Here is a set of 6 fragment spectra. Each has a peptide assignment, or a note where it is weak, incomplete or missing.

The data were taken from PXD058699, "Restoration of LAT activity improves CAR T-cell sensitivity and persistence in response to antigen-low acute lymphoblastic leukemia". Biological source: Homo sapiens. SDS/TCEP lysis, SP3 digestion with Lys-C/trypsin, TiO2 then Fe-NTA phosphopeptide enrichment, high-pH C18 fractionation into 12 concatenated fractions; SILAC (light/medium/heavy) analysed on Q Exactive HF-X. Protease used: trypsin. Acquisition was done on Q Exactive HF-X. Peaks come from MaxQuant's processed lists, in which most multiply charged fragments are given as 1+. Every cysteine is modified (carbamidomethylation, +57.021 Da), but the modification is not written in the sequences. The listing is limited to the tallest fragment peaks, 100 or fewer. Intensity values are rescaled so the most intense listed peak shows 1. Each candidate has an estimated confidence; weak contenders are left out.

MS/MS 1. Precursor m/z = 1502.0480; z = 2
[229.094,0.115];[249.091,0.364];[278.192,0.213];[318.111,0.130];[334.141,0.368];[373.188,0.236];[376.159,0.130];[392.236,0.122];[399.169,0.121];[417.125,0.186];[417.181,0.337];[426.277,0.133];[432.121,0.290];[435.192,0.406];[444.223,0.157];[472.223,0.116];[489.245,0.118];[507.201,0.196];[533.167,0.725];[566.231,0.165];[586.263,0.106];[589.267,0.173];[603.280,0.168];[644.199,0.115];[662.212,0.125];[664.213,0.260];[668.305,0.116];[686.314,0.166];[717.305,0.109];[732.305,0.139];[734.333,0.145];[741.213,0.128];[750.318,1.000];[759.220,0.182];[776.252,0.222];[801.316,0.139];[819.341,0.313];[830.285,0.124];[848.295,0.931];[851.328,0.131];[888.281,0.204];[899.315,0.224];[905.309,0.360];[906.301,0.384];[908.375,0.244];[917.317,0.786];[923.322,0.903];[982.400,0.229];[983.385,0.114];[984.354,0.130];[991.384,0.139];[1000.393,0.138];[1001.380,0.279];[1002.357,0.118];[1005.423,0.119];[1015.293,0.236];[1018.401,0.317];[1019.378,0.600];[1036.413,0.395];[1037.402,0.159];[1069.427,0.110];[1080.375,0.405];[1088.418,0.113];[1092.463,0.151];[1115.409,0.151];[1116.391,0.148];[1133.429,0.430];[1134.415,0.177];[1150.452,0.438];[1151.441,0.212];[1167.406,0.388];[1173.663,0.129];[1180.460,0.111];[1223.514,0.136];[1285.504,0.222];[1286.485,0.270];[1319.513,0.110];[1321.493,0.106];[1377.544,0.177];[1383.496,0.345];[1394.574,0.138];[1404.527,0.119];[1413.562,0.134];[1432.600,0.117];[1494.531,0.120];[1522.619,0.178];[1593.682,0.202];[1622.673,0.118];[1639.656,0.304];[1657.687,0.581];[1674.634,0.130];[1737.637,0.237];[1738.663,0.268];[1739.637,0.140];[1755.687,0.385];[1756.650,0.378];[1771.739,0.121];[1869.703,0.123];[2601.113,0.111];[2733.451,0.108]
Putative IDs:
1) DDGEMGGNFLNPFQSESYS[+79.9663]PSMTM[+15.9949]S[+79.9663]V 98%
Peaks accounted for:
* 432.12 = y3+ +M[+15.9949]S[+79.9663]V
* 533.17 = y4+ +T
* 664.21 = y5+ +M
* 848.30 = y7+ +PS
* 1015.29 = y8+ +S[+79.9663]
* 417.13 = b4+
* 662.21 = b7+ +MGG
* 776.25 = b8+ +N
* 923.32 = b9+ +F
* 1036.41 = b10+ +L
* 1150.45 = b11+ +N
* 1394.57 = b13+ +PF
* 1522.62 = b14+ +Q
* 334.14 = y3-H3PO4+
* 435.19 = y4-H3PO4+
* 566.23 = y5-H3PO4+
* 750.32 = y7-H3PO4+
* 830.29 = y7-H2O+
* 917.32 = y8-H3PO4+
* 1080.38 = y9-H3PO4+
* 1167.41 = y10-H3PO4+
* 1383.50 = y12-H3PO4+
* 1755.69 = y15-H3PO4+
* 1869.70 = y16-H3PO4+
* 644.20 = b7-H2O+
* 759.22 = b8-NH3+
* 905.31 = b9-H2O+
* 906.30 = b9-NH3+
* 1018.40 = b10-H2O+
* 1019.38 = b10-NH3+
* 1133.43 = b11-NH3+
* 1377.54 = b13-NH3+
* 229.09 = internal GGN
* 249.09 = internal TM[+15.9949]
* 318.11 = internal GEM
* 373.19 = internal PFQ
* 376.16 = internal GGNF
* 417.18 = internal PSMT
* 489.25 = internal NFLN
* 589.27 = internal PFQSE

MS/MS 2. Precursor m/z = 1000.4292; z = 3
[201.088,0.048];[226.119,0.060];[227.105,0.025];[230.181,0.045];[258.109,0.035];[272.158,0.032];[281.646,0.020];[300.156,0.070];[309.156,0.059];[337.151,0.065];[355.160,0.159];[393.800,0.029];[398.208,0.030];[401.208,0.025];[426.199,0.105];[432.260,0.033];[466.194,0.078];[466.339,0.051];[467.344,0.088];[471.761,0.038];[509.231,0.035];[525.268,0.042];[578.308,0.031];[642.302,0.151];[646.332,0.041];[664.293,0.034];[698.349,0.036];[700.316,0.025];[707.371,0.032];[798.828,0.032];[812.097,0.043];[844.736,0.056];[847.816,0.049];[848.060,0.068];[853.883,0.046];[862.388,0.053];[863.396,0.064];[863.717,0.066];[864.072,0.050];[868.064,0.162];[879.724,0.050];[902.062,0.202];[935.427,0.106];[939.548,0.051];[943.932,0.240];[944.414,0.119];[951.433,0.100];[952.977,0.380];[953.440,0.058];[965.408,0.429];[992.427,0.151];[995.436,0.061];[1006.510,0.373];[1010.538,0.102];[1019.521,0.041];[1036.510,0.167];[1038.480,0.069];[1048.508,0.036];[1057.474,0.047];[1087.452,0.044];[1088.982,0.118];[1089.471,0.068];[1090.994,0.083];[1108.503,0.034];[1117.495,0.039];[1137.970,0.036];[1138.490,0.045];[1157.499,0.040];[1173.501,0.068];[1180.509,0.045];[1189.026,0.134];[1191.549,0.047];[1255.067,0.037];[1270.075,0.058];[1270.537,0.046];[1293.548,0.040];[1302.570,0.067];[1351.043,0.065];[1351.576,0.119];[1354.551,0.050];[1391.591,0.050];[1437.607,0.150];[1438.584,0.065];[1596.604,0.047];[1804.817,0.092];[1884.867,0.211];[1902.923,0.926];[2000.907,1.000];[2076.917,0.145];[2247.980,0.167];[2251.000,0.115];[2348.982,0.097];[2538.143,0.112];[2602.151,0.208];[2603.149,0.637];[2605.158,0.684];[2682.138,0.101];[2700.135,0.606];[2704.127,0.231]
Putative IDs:
1) VAEPGAEATSSTGEESGS[+79.9663]EHPPAVPM[+15.9949]HNK 50%
2) VAEPGAEATSSTGEES[+79.9663]GSEHPPAVPM[+15.9949]HNK 35%
Peaks accounted for, assuming the first:
* 398.21 = y3+ +HNK
* 642.30 = y5+ +PM[+15.9949]
* 1006.51 = y9+
* 1087.45 = y20++
* 1137.97 = y21++ +T
* 1173.50 = y22++ +A
* 2700.14 = y26+
* 300.16 = b3+ +VAE
* 525.27 = b6+ +PGA
* 578.31 = y5-CH4SO+
* 951.43 = y18-H3PO4++
* 1088.98 = y21-H3PO4++
* 2247.98 = y22-H3PO4+
* 1189.03 = y23-H3PO4++
* 1293.55 = y25-NH3++
* 2602.15 = y26-H3PO4+
* 2682.14 = y26-H2O+
* 272.16 = a3+

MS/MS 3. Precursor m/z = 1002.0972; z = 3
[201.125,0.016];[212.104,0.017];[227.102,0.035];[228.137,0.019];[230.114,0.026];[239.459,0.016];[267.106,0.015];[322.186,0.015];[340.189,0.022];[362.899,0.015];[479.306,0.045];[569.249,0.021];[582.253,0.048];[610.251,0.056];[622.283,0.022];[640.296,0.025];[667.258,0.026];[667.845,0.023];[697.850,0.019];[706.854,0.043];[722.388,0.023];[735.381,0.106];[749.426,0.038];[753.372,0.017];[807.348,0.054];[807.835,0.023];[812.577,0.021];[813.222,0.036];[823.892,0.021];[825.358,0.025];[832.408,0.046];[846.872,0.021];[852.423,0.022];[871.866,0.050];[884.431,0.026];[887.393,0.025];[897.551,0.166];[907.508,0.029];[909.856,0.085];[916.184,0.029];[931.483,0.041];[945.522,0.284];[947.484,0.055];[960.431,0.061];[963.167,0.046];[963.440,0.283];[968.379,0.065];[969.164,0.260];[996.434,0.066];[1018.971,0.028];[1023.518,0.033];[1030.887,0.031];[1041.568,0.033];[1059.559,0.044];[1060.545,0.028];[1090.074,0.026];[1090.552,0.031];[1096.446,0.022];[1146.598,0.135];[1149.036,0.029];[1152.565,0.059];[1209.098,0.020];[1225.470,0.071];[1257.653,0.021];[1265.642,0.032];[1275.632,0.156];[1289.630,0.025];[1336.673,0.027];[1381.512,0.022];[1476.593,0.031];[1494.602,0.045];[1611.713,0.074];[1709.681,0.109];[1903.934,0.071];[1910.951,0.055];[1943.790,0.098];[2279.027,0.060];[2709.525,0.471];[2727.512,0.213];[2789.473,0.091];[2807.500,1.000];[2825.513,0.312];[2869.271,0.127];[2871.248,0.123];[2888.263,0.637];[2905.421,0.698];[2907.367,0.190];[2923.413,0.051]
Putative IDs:
1) VEEDHGWDQESS[+79.9663]LHESNPLGQEVFR 55%
2) VEEDHGWDQES[+79.9663]SLHESNPLGQEVFR 45%
Peaks accounted for, assuming the first:
* 322.19 = y2+ +FR
* 735.38 = y6+
* 945.52 = y8+ +PL
* 1059.56 = y9+ +N
* 1146.60 = y10+ +S
* 1275.63 = y11+ +E
* 706.85 = y12++ +H
* 1018.97 = y17++
* 610.25 = b5+
* 667.26 = b6+ +G
* 968.38 = b8+ +WD
* 1096.45 = b9+ +Q
* 1225.47 = b10+ +E
* 1041.57 = y9-H2O+
* 697.85 = y12-H2O++
* 1149.04 = y20-H3PO4++
* 1381.51 = b12-H3PO4+
* 1494.60 = b13-H3PO4+
* 201.13 = a2+
* 582.25 = a5+
* 996.43 = precursor-NH3+++

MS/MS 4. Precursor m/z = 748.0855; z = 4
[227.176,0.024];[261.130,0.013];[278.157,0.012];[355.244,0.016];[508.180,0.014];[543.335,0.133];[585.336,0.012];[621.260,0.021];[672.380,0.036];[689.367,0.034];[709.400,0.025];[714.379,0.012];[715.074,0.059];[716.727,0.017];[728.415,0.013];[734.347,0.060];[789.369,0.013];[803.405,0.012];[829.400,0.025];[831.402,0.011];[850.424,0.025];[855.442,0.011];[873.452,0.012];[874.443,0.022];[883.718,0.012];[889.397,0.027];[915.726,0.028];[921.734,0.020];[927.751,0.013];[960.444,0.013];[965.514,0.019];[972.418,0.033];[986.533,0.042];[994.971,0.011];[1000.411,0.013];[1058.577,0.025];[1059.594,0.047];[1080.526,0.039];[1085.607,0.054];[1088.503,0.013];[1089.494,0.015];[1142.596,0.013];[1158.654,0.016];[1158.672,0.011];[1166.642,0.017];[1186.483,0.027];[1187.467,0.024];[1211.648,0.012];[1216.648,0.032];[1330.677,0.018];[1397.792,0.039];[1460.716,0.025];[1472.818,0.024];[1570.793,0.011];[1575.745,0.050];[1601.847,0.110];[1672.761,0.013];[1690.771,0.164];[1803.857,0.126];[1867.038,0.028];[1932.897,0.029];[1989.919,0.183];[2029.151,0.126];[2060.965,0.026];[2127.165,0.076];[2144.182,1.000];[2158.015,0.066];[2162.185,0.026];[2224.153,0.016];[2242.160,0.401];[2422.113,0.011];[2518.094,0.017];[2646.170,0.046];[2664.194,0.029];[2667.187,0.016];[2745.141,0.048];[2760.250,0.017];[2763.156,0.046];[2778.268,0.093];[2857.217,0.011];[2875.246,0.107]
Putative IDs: not identified

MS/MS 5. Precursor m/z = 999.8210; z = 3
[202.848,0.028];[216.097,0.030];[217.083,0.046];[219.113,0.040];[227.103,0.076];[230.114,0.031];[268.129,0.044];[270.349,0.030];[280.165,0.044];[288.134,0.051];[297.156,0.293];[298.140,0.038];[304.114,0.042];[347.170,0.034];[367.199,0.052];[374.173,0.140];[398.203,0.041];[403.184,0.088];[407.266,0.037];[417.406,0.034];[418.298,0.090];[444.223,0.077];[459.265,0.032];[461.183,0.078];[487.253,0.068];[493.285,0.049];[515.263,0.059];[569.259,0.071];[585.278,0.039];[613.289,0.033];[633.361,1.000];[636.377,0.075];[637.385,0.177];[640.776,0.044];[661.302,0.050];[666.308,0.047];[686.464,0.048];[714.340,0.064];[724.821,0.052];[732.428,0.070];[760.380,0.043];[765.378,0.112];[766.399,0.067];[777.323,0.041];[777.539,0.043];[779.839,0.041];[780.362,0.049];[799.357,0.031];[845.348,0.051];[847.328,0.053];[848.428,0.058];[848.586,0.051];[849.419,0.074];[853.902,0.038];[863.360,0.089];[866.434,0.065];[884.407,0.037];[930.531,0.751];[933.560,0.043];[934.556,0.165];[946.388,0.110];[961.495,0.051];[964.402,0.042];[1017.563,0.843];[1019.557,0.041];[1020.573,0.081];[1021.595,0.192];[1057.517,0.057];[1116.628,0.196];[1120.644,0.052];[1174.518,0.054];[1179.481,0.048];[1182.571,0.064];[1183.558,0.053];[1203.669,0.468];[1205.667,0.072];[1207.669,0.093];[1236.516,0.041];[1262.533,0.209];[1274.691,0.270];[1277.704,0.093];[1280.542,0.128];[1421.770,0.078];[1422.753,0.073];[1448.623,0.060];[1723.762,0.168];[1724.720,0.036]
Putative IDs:
1) VSESPS[+79.9663]PVTTNTPAQFASVSPTVPEFLK 90%
2) VSES[+79.9663]PSPVTTNTPAQFASVSPTVPEFLK 10%
Peaks accounted for, assuming the first:
* 407.27 = y3+ +FLK
* 633.36 = y5+ +PE
* 732.43 = y6+ +V
* 930.53 = y8+ +PT
* 1017.56 = y9+ +S
* 1116.63 = y10+ +V
* 1203.67 = y11+ +S
* 1274.69 = y12+ +A
* 1421.77 = y13+ +F
* 403.18 = b4+
* 863.36 = b8+
* 964.40 = b9+ +T
* 1179.48 = b11+ +TN
* 1280.54 = b12+ +T
* 1448.62 = b14+ +PA
* 1723.76 = b16+ +QF
* 298.14 = b3-H2O+
* 569.26 = b6-H3PO4+
* 666.31 = b7-H3PO4+
* 765.38 = b8-H3PO4+
* 845.35 = b8-H2O+
* 866.43 = b9-H3PO4+
* 946.39 = b9-H2O+
* 1182.57 = b12-H3PO4+
* 1262.53 = b12-H2O+
* 216.10 = internal TN
* 217.08 = internal SE
* 219.11 = internal FA
* 227.10 = internal PE
* 297.16 = internal PAQ
* 304.11 = internal SES
* 347.17 = internal AQF
* 374.17 = internal PEF
* 398.20 = internal TPAQ
* 444.22 = internal PAQF
* 461.18 = internal PS[+79.9663]PV
* 487.25 = internal PEFL
* 515.26 = internal PAQFA

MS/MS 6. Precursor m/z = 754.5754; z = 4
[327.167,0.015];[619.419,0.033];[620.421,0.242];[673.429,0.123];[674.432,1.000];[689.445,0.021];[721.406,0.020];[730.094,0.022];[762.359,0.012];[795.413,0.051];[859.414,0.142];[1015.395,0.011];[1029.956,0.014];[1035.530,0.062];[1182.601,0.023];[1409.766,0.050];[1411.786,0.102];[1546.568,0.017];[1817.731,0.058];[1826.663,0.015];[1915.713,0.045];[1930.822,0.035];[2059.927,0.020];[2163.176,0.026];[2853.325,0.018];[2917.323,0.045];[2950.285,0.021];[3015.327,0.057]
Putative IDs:
1) REDS[+79.9663]MEDRGEEDDSLAIKPPQQM[+15.9949]SR 40%
2) REDSMEDRGEEDDS[+79.9663]LAIKPPQQM[+15.9949]SR 20%
Peaks accounted for, assuming the first:
* 762.36 = y6+
* 859.41 = y7+ +P
* 1915.71 = b16+
* 795.41 = y7-CH4SO+
* 1546.57 = b13-H3PO4+
* 1826.66 = b15-H2O+
* 1817.73 = b16-H3PO4+
* 1930.82 = b17-H3PO4+
* 1029.96 = b18-H3PO4++
* 730.09 = precursor-H3PO4++++